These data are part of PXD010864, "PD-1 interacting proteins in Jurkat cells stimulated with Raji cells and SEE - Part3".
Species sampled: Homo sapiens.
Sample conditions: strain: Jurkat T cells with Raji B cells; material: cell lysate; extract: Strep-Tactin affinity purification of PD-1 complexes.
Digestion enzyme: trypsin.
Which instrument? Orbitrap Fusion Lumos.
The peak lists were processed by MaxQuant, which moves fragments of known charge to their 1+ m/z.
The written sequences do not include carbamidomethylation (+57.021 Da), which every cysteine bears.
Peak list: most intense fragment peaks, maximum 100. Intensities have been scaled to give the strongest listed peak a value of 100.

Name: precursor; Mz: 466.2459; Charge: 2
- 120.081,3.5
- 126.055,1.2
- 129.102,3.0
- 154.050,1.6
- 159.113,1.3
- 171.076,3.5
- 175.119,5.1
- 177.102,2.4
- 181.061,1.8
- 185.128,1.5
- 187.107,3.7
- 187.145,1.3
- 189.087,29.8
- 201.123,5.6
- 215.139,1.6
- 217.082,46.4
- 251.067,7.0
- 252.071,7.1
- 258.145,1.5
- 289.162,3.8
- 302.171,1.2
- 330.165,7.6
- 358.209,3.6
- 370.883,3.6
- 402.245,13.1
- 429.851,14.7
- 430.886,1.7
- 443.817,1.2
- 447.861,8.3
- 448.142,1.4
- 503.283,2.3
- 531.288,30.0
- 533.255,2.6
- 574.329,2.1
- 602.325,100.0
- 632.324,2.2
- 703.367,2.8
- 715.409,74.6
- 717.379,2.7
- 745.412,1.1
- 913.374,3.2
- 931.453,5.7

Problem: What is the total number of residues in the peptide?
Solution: A total of 8 residues.

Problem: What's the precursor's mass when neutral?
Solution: 930.477 Da, which is the difference m/z − 1.00728 multiplied by 2.

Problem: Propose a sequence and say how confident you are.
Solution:
* SEIAELNR (99%)

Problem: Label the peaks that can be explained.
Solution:
175.12 → y1
289.16 → y2
402.25 → y3
531.29 → y4
602.33 → y5
715.41 → y6
358.21 → y6++
217.08 → b2
330.17 → b3
189.09 → a2
302.17 → a3
185.13 → int(IA)

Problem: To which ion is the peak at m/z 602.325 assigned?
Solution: m/z 602.325 is y5: the last 5 residues (AELNR), charge 1+.

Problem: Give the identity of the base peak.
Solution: m/z 602.325 is y5: the last 5 residues (AELNR), charge 1+.

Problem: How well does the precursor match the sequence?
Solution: A theoretical m/z of 466.2458 puts the error at +0.2 ppm.